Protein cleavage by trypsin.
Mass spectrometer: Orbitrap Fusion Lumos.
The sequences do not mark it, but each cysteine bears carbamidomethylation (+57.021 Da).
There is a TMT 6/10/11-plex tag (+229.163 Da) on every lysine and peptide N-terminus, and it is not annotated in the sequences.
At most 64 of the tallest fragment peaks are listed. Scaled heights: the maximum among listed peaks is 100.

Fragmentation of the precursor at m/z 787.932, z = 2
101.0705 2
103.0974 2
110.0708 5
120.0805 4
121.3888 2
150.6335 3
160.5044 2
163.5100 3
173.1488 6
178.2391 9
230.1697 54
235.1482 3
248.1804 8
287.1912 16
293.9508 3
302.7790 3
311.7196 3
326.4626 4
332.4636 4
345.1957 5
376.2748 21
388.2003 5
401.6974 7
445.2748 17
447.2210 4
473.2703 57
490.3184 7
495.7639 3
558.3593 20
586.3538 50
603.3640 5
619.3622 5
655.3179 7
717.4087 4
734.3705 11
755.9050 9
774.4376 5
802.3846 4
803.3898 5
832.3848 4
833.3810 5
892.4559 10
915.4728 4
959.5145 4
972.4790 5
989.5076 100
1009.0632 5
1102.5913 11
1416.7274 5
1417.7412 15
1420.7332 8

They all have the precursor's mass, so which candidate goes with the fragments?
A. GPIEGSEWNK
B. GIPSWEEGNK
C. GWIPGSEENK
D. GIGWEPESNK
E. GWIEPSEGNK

Choose C, GWIPGSEENK. b and y ion matches: 4 for A, 3 for B, 9 for C, 3 for D and 7 for E.

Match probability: 99%
Matched peaks:
cleaved tag: 230.1697
b1: 287.1912
y1: 376.2748
a2: 445.2748
b2: 473.2703
y2: 490.3184
a3: 558.3593
b3: 586.3538
y3: 619.3622
y6: 892.4559
y7-NH3: 972.4790
y7: 989.5076
y8: 1102.5913